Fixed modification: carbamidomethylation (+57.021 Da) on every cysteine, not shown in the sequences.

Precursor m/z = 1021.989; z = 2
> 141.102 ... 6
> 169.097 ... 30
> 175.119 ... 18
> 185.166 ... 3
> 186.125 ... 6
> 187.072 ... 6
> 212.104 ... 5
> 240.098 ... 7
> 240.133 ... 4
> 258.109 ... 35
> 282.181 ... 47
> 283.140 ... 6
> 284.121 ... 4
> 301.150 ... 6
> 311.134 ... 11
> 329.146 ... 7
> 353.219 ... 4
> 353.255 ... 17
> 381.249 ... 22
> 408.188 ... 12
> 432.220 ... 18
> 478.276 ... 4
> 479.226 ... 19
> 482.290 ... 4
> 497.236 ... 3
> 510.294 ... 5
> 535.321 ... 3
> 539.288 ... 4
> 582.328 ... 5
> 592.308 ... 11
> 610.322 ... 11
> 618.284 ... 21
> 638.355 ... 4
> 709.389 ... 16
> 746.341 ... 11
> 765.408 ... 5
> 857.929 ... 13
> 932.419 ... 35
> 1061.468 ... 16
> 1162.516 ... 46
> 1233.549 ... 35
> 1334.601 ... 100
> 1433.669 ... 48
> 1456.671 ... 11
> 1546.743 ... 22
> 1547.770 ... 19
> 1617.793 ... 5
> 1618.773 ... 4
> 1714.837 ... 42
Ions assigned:
  175.119 y1 +R
  432.220 y4 +GAE
  618.284 y6 +GE
  746.341 y7 +Q
  932.419 y8 +W
  1061.468 y9 +E
  1162.516 y10 +T
  1233.549 y11 +A
  1334.601 y12 +T
  1433.669 y13 +V
  1546.743 y14 +L
  1617.793 y15 +A
  1714.837 y16 +P
  857.929 y16^2
  187.072 b2 +EG
  258.109 b3 +A
  329.146 b4 +A
  497.236 b6 +PA
  610.322 b7 +L
  709.389 b8 +V
  240.098 b3-18
  311.134 b4-18
  408.188 b5-18
  479.226 b6-18
  592.308 b7-18
  301.150 a4
  582.328 a7
  141.102 int. AP-28
  169.097 int. AP
  240.133 int. AAP
  282.181 int. PAL
  353.219 int. APAL
  381.249 int. PALV
Best hit: EGAAPALVTATEWQGEGAER (near certain)
Modified residues: none | Elemental formula: C87H135N25O32 | Calculated mass: 2041.9705 Da | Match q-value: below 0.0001 | Protein's organism: Paracoccus denitrificans | Precursor neutral mass: 2041.963 Da

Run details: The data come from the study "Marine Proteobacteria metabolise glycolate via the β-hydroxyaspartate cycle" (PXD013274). Sample origin: Paracoccus denitrificans PD1222. Protease: trypsin. Instrument = Q Exactive.